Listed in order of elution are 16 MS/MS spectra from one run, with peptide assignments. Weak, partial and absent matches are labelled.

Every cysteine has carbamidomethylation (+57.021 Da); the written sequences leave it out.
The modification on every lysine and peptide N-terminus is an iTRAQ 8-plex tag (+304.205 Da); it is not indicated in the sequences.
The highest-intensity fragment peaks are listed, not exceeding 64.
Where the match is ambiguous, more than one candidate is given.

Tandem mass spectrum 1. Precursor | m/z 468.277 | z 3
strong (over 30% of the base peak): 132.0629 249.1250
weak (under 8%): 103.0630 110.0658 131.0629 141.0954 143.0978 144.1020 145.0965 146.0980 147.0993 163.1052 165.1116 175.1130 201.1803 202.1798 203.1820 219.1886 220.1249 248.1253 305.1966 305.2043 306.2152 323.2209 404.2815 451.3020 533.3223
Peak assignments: -
Top candidate: unknown

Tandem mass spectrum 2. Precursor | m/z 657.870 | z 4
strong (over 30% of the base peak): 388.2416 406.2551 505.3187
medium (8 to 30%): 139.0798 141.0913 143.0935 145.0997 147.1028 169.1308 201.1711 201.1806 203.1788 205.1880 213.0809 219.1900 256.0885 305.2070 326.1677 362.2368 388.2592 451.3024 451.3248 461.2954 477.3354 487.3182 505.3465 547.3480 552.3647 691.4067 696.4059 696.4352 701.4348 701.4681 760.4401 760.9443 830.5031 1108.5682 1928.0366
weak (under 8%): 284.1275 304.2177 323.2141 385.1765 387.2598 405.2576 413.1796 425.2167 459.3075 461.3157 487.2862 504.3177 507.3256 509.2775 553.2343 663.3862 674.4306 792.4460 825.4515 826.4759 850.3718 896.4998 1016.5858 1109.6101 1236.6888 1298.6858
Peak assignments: {"internal-PVE": 326.1677, "b1": 406.2551, "y1": 451.3248, "a2": 477.3354, "b2-H2O": 487.3182, "b2": 505.3187, "y2": 552.3647, "y4": 696.4059, "b4": 701.4348, "b9^2": 760.9443, "y5": 825.4515, "b5": 830.5031, "y6": 896.4998, "y8": 1108.5682, "y13": 1928.0366}
Top candidate: TVPVEGSNKPDAEGSTK
Reliability: very high
Next best: none
Bonds covered: 10 of 16; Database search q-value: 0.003; Protein's organism: Arachis hypogaea

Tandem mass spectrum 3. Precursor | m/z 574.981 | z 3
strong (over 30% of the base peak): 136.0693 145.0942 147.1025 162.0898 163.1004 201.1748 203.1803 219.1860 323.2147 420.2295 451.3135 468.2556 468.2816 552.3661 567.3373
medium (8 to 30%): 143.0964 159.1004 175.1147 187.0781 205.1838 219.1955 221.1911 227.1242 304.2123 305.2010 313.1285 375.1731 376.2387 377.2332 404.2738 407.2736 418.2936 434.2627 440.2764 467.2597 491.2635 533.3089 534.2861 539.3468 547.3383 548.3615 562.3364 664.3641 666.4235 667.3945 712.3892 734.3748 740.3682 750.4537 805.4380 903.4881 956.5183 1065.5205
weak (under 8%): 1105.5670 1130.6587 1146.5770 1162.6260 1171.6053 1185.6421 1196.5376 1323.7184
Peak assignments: {"a1": 440.2764, "y1": 451.3135, "b1": 468.2816, "a2": 539.3468, "y2": 552.3661, "b2": 567.3373, "b3": 666.4235, "y3": 667.3945}
Top candidate: YVVSSDTDTK
Reliability: moderate
Next best: none

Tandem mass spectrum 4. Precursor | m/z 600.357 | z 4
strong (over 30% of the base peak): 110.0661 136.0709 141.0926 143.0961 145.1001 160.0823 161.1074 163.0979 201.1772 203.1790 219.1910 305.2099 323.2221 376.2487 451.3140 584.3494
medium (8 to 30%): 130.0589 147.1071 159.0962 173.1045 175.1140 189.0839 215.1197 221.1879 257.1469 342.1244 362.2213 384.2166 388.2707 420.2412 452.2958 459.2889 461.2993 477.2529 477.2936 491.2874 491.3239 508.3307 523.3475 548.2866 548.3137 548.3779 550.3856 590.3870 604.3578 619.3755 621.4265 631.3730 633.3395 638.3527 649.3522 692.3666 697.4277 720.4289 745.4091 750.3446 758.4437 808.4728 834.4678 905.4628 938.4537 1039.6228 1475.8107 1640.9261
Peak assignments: -
Top candidate: unknown

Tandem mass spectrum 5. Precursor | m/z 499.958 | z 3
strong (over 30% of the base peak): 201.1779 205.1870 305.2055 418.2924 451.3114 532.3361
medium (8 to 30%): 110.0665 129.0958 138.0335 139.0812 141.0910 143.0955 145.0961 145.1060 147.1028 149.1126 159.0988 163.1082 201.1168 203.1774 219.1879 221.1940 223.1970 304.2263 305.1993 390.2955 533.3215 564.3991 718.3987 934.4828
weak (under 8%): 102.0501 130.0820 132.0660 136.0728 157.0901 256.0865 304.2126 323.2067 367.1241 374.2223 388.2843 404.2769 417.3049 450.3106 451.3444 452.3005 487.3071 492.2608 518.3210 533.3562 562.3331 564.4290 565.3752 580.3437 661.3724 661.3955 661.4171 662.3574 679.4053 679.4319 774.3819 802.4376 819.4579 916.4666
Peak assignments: {"a1": 390.2955, "b1": 418.2924, "y1": 451.3114, "b2": 532.3361, "y2": 564.3991, "b3": 661.3724, "y3-H2O": 661.4171, "y3": 679.4319, "b4": 718.3987, "b5-NH3": 802.4376, "b5": 819.4579, "b6-H2O": 916.4666, "b6": 934.4828}
Top candidate: LNEGTDLK
Reliability: high
Next best: none
Bonds covered: 7 of 7; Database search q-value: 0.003

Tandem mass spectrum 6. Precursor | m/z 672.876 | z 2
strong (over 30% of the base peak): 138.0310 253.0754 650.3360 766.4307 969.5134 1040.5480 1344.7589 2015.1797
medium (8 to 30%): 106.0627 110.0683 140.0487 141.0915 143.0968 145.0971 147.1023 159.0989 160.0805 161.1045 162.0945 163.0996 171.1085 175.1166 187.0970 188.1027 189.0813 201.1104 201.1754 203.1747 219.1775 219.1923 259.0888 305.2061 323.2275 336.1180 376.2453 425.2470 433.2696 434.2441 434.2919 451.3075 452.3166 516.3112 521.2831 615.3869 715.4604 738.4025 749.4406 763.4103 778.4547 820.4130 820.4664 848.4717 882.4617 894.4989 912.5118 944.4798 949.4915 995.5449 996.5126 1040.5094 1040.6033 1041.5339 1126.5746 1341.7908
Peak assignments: {"y1": 175.1166, "b1": 376.2453, "b2": 433.2696, "y4": 516.3112, "b7": 944.4798, "y9": 969.5134}
Top candidate: AGPPSDDILR
Reliability: low
Next best: none

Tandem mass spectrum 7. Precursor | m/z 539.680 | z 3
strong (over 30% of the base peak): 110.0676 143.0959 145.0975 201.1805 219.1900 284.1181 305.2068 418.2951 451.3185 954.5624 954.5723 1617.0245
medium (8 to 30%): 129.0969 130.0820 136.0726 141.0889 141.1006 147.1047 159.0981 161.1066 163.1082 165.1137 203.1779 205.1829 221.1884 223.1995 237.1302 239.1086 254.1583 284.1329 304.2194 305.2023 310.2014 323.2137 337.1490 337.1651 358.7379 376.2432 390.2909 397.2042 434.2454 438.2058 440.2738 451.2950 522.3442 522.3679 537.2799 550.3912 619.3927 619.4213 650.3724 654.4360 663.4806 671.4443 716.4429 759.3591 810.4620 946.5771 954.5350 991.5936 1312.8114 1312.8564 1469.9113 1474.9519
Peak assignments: {"b4-NH3^2": 376.2432, "b1": 418.2951, "y1": 451.3185, "y2": 550.3912, "b3-NH3": 654.4360, "y3": 663.4806, "b3": 671.4443, "y6": 946.5771, "b6": 954.5723, "precursor": 1617.0245}
Top candidate: LPRPADLVK
Reliability: moderate
Next best: none

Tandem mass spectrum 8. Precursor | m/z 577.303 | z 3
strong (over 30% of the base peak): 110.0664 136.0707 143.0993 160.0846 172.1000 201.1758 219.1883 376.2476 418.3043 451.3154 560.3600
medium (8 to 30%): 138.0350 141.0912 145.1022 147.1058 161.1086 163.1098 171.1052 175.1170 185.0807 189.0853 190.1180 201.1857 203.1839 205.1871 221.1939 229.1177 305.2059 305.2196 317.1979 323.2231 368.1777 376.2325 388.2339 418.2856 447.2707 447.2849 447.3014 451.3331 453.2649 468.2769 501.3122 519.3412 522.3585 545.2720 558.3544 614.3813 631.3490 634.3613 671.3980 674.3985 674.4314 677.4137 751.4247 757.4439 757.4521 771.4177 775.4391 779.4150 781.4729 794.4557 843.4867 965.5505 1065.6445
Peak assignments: -
Top candidate: unknown

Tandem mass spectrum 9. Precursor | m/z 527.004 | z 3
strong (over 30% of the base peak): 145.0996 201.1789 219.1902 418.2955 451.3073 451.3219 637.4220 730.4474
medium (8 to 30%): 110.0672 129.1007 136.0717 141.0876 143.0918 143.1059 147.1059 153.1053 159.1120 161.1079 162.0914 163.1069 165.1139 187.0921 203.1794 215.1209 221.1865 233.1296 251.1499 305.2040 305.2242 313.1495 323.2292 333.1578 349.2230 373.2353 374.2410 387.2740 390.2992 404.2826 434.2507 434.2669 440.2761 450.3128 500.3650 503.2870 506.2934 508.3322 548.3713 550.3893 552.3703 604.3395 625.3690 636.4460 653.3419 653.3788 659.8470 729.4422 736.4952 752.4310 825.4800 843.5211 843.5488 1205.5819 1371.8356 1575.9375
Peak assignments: {"internal-PTGG": 313.1495, "a1": 390.2992, "b1": 418.2955, "y1": 451.3219, "y2": 550.3893, "y3": 637.4220, "b5": 730.4474, "y4": 736.4952, "b6": 843.5211}
Top candidate: IPTGGLVSVK
Reliability: high
Next best: none
Bonds covered: 6 of 9; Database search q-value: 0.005

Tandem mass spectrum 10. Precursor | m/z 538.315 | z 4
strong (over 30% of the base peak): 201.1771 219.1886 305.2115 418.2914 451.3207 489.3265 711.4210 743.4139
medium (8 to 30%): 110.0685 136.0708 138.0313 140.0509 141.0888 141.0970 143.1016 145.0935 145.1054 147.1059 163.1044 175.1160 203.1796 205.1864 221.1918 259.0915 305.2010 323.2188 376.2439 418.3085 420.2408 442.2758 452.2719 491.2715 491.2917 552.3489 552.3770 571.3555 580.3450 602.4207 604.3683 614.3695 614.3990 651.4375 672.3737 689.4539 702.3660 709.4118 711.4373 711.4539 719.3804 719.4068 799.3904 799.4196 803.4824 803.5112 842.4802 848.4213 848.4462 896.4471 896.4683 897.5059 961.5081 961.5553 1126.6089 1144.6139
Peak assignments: {"imm. H": 110.0685, "tag ion": 305.2115, "b1": 442.2758, "y1": 451.3207, "b3": 672.3737, "b4": 743.4139, "b5": 842.4802, "b8-H2O": 1126.6089, "b8": 1144.6139}
Top candidate: HMVAVSTNLTLVEK
Reliability: low
Next best: none

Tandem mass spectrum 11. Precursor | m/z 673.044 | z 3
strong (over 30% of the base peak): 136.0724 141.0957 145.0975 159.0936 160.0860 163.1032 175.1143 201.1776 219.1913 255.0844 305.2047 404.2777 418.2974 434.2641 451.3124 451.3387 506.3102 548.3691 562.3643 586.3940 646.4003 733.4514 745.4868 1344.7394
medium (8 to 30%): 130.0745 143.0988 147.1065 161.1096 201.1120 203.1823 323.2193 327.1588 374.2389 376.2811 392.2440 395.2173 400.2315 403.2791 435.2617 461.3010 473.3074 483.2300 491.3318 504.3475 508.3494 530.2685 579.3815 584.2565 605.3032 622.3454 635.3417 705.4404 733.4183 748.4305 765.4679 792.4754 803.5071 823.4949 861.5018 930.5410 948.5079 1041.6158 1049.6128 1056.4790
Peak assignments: -
Top candidate: no confident match

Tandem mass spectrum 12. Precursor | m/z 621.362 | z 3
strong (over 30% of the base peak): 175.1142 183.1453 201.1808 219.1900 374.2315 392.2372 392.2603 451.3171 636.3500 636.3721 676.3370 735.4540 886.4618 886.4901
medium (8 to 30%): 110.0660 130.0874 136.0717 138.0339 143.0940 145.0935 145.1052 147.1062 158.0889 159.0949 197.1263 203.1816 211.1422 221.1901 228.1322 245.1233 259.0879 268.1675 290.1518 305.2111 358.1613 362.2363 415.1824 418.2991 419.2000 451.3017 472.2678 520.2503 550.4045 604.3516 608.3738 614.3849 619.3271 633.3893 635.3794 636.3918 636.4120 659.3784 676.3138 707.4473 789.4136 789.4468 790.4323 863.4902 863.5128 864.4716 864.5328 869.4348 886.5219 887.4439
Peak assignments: {"internal-PLG": 268.1675, "tag ion": 305.2111, "b1": 392.2372, "a3": 608.3738, "b3": 636.3721, "y6": 676.3370, "y7": 789.4136, "b5": 863.4902, "y8-NH3": 869.4348, "y8": 886.4618}
Top candidate: SPFVQIPLGVTEDR
Reliability: moderate
Next best: none

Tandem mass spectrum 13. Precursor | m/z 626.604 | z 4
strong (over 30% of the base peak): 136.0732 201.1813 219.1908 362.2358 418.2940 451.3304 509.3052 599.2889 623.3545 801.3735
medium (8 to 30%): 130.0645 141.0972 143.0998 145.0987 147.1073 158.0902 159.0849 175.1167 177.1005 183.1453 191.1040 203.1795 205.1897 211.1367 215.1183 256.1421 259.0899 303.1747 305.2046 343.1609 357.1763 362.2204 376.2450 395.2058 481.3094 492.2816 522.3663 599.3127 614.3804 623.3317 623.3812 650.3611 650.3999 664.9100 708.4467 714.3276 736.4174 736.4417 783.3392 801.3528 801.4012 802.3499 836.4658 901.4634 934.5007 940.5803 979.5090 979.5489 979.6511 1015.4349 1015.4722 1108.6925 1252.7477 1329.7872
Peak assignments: {"imm. Y": 136.0732, "y1-NH3": 158.0902, "y1": 175.1167, "y2": 303.1747, "b1": 418.2940, "b3-H2O^2": 481.3094, "y5": 650.3611, "b3": 979.6511, "b4": 1108.6925}
Top candidate: LKEEYGIEPWTFVQR
Reliability: low
Next best: none

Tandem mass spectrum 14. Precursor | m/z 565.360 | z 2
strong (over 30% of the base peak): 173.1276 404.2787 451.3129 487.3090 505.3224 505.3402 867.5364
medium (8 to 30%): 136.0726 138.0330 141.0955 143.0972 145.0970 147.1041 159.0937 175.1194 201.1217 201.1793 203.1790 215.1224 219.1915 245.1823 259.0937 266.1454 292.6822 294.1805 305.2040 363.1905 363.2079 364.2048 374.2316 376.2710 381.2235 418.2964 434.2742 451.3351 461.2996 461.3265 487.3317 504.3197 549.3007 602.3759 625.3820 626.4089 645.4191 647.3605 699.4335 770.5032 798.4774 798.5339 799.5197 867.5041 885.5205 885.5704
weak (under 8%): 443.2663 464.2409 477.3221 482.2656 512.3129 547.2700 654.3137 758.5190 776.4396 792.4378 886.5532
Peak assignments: {"y2": 245.1823, "b1": 404.2787, "a2": 477.3221, "b2-H2O": 487.3090, "b2": 505.3224, "b3": 602.3759, "y6": 625.3820, "b4": 699.4335, "a5": 770.5032, "b5": 798.4774, "b6-H2O": 867.5041, "b6": 885.5205}
Top candidate: VTPPVSLI
Reliability: very low
Next best: VTPPVSLL [very low]

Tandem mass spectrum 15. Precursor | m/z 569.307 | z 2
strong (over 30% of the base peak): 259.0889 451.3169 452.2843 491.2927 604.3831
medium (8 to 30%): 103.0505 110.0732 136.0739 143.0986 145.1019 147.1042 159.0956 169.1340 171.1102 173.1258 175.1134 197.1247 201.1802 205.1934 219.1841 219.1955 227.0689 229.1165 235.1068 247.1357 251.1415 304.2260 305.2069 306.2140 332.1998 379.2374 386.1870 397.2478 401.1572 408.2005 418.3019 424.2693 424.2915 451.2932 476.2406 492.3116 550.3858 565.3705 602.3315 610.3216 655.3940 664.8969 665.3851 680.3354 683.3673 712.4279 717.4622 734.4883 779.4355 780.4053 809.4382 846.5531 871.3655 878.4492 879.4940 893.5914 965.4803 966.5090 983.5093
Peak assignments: -
Top candidate: no peptide assigned

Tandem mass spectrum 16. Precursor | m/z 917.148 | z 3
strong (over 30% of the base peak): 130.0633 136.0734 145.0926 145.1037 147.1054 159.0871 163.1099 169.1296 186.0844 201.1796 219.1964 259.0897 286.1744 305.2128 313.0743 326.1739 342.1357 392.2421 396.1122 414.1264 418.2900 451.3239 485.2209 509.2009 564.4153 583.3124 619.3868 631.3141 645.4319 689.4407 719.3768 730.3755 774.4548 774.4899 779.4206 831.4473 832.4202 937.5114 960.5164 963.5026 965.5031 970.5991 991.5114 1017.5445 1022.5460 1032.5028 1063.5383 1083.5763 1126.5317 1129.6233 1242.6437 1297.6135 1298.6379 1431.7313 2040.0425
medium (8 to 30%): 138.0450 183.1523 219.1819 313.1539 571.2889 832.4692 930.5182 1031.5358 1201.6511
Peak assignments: -
Top candidate: none found

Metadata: Organism of origin: Arachis hypogaea. Recorded for this sample: run type: fraction series; material: shell; extract: high-pH reversed-phase peptide fraction; itraq channels: mixed treatment conditions. Digestion: trypsin. The data come from TripleTOF 5600.